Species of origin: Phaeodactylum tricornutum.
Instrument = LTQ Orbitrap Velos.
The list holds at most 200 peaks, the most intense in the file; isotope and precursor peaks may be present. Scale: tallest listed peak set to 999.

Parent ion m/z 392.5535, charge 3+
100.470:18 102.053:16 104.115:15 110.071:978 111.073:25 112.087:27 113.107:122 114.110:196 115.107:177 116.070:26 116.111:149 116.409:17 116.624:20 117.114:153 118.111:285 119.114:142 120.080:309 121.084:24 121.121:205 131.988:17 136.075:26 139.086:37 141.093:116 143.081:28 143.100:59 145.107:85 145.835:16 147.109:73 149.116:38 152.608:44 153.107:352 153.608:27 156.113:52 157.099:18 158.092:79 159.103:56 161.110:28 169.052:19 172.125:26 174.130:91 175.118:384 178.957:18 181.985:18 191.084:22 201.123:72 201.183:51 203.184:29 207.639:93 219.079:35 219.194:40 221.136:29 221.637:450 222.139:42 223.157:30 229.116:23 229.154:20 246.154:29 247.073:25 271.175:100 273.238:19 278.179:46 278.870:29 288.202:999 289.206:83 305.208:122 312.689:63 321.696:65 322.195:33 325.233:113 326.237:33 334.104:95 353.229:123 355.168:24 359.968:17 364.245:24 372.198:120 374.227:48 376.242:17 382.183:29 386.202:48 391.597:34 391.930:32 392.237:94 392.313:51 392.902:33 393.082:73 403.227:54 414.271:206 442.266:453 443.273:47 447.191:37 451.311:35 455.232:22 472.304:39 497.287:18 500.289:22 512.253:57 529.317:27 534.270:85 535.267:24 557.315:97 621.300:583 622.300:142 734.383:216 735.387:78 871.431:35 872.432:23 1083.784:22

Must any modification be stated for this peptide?
Yes, the peptide has an iTRAQ 8-plex tag on the N-terminus.

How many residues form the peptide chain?
7 residues long.

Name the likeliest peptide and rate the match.
1) [iTRAQ8plex]-HISMDLR (firm)

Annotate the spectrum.
immonium H at 110.071; immonium H iso1 at 111.073; immonium R-NH3 at 112.087; tag reporter at 113.107; tag reporter at 114.110; tag reporter at 115.107; tag reporter at 116.111; tag reporter at 117.114; tag reporter at 118.111; tag reporter at 119.114; tag reporter at 121.121; y1-NH3 at 158.092; y1 at 175.118; internal SM-CO at 191.084; internal IS at 201.123; internal SM at 219.079; b1++ at 221.637; b1++ iso1 at 222.139; internal DL at 229.116; internal MD at 247.073; y2-NH3 at 271.175; b2++ at 278.179; y2 at 288.202; y2 iso1 at 289.206; whole tag at 305.208; b3-H2O++ at 312.689; b3++ at 321.696; b3++ iso1 at 322.195; internal SMD at 334.104; y3-NH3 at 386.202; y3 at 403.227; a1 at 414.271; b1 at 442.266; b1 iso1 at 443.273; internal ISMD at 447.191; y4 at 534.270; y4 iso1 at 535.267; y5 at 621.300; y5 iso1 at 622.300; y6 at 734.383; y6 iso1 at 735.387

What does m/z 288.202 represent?
m/z 288.202, ion y2, the last 2 residues (LR), charge 1+.